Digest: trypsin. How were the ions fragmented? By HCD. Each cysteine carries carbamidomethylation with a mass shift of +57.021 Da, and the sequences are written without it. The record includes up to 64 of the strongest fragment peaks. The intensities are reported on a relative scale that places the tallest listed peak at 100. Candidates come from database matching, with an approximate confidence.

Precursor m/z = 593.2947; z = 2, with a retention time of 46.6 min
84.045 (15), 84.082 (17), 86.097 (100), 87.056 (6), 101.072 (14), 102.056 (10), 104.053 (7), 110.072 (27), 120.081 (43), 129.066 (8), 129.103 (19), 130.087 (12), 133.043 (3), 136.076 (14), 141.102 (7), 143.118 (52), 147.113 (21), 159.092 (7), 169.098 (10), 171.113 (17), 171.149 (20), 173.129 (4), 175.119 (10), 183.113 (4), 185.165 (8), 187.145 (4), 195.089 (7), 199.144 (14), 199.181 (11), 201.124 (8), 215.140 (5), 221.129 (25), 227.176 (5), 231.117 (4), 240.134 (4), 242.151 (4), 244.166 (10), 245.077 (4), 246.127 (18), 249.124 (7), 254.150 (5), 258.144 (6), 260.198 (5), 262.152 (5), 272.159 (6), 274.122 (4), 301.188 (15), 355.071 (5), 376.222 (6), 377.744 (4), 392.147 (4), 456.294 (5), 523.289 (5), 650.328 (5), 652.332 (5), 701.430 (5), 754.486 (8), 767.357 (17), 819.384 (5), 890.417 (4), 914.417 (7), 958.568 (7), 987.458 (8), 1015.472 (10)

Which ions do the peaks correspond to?
147.113 -> y1 | 376.222 -> y3 | 523.289 -> y4 | 652.332 -> y5 | 767.357 -> y6 | 914.417 -> y7 | 1015.472 -> y8 | 171.113 -> b2 | 272.159 -> b3 | 129.103 -> y1-H2O | 130.087 -> y1-NH3 | 258.144 -> y2-NH3 | 254.150 -> b3-H2O | 143.118 -> a2 | 244.166 -> a3 | 187.145 -> int. IT-CO | 215.140 -> int. IT | 221.129 -> int. TF-CO | 245.077 -> int. DE | 249.124 -> int. TF | 392.147 -> int. FDE | 84.045 -> imm E-H2O | 84.082 -> imm K-NH3 | 86.097 -> imm L/I | 101.072 -> imm Q | 102.056 -> imm E | 120.081 -> imm F

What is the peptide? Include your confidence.
GITFDEFTQK
Reliability: 99%

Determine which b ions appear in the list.
b2 and b3.

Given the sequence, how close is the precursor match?
Theory gives m/z 593.2930; the error is then +2.9 ppm.